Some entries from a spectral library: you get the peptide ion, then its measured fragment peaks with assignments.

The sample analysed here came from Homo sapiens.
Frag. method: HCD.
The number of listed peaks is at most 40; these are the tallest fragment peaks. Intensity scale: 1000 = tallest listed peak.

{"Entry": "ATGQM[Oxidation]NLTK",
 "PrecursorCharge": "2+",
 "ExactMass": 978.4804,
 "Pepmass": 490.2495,
 "mzs": [110.061, 127.087, 129.103, 130.087, 141.066, 145.098, 145.107, 146.815, 147.114, 147.396, 153.616, 154.223, 155.082, 155.094, 169.062, 173.093, 186.089, 189.821, 212.105, 230.152, 248.161, 343.410, 356.504, 361.248, 386.688, 400.987, 435.066, 441.907, 447.010, 475.290, 558.328, 586.705, 622.323, 686.384, 743.408, 750.379, 764.313, 807.412],
 "intensities": [109, 145, 386, 319, 79, 625, 47, 42, 458, 51, 48, 57, 72, 54, 112, 430, 138, 55, 78, 91, 604, 82, 79, 89, 93, 120, 89, 84, 82, 300, 339, 93, 665, 94, 947, 122, 113, 1000],
 "ion": ["", "", "y_1-18", "y_1-17", "", "a_2", "", "", "y_1", "", "", "", "b_2-18", "", "", "b_2", "GQ internal", "", "b_3-18", "y_2-18", "y_2", "", "", "y_3", "", "", "", "", "", "y_4", "y_5-64", "", "y_5", "y_6-64", "y_7-64", "y_6", "", "y_7"]}
Estimated confidence: 0.99

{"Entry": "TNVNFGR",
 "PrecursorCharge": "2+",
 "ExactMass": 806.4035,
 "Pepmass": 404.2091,
 "mzs": [113.035, 120.081, 129.066, 158.092, 169.097, 171.076, 172.071, 175.119, 181.061, 186.124, 188.103, 198.088, 199.072, 214.119, 216.098, 232.141, 252.134, 270.145, 280.129, 297.156, 298.138, 315.166, 362.182, 367.161, 379.209, 395.157, 412.182, 459.199, 476.225, 493.252, 551.333, 565.311, 575.295, 592.321, 602.304, 603.297, 672.310, 689.337, 706.364, 717.332],
 "intensities": [77, 43, 118, 30, 22, 83, 55, 87, 70, 62, 48, 76, 111, 52, 877, 209, 44, 142, 29, 28, 36, 76, 41, 129, 539, 32, 64, 25, 149, 890, 26, 29, 34, 1000, 34, 24, 75, 61, 101, 71],
 "ion": ["", "imm. F", "", "y_1-17", "", "", "", "y_1", "", "NV-28 internal", "a_2", "b_2-18", "b_2-17", "NV internal", "b_2", "y_2", "", "", "", "b_3-18", "b_3-17", "b_3", "y_3-17", "", "y_3", "", "b_4-17", "", "y_4-17", "y_4", "", "", "y_5-17", "y_5", "", "", "", "y_6-17", "y_6", ""]}
Estimated confidence: 0.99